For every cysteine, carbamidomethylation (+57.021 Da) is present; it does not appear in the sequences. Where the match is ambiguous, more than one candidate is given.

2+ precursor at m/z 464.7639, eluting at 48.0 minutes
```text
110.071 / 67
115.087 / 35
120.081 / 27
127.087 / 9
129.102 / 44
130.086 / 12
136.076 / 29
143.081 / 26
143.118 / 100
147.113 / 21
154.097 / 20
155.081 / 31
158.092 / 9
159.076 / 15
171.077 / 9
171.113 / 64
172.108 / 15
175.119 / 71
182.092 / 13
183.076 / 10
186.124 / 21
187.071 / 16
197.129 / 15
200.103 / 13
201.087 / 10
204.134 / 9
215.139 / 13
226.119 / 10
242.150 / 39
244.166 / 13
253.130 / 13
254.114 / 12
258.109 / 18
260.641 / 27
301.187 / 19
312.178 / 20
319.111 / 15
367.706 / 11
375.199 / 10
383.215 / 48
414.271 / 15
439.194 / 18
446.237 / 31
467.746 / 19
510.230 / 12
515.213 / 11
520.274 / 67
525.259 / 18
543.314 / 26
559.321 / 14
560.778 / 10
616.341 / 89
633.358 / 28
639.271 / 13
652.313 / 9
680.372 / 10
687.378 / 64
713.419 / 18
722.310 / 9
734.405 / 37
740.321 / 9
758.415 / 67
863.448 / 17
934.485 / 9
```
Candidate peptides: {"GLAAGLAAER": 0.99}
Mods: none; Calculated mass: 927.5138 Da; Cleavages seen: 7 of 9; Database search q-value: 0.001; Specificity: one end was not made by the enzyme; Residues the ladder does not order: G1-L2, A8-E9
Interpreted peaks:
a2 143.118
y6 616.341
y1 175.119
y8 758.415
b2 171.113
y7 687.378
b3 242.150
y4 446.237
y5 559.321
internal AAG 200.103
y3 375.199
y1-NH3 158.092

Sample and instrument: Digest: trypsin. Spectra from Orbitrap Exploris 480, fragmentation method HCD.